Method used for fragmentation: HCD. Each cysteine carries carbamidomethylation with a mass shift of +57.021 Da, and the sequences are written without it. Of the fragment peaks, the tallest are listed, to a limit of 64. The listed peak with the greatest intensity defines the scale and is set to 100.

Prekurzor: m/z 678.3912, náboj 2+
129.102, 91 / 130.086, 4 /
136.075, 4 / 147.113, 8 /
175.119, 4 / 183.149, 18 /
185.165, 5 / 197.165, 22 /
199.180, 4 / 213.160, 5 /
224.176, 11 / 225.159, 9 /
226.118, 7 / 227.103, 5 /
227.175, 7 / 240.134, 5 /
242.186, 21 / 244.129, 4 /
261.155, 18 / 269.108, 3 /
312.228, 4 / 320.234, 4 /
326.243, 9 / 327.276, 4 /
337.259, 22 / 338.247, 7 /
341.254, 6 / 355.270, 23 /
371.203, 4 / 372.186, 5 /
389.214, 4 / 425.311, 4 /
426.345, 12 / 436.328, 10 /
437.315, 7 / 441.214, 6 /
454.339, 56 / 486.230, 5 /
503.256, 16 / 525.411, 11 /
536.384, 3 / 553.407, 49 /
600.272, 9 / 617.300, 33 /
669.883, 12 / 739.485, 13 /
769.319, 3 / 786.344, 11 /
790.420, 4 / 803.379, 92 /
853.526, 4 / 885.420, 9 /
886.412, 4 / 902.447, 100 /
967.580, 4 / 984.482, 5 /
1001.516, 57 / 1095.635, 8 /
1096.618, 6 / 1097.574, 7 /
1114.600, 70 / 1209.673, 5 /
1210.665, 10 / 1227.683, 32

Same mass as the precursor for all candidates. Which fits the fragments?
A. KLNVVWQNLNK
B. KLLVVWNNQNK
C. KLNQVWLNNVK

KLLVVWNNQNK, choice B. Matched b and y ion counts: 7 for A, 19 for B and 5 for C.

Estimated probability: 0.99
Ions assigned: y1-H2O = 129.102 | y1-NH3 = 130.086 | y1 = 147.113 | int(LV-CO) = 185.165 | int(LL-CO) = 199.180 | int(LV) = 213.160 | b2-H2O = 224.176 | b2-NH3 = 225.159 | int(LL) = 227.175 | b2 = 242.186 | y2-NH3 = 244.129 | y2 = 261.155 | int(LVV) = 312.228 | int(LLV) = 326.243 | a3 = 327.276 | b3-H2O = 337.259 | b3-NH3 = 338.247 | b3 = 355.270 | y3-H2O = 371.203 | y3-NH3 = 372.186 | y3 = 389.214 | int(LLVV) = 425.311 | a4 = 426.345 | b4-H2O = 436.328 | b4-NH3 = 437.315 | b4 = 454.339 | y4-NH3 = 486.230 | y4 = 503.256 | a5 = 525.411 | b5-NH3 = 536.384 | b5 = 553.407 | y5-NH3 = 600.272 | y5 = 617.300 | parent-NH3++ = 669.883 | b6 = 739.485 | y6 = 803.379 | b7 = 853.526 | y7-NH3 = 885.420 | y7 = 902.447 | b8 = 967.580 | y8-NH3 = 984.482 | y8 = 1001.516 | b9 = 1095.635 | y9-NH3 = 1097.574 | y9 = 1114.600 | b10 = 1209.673 | y10-NH3 = 1210.665 | y10 = 1227.683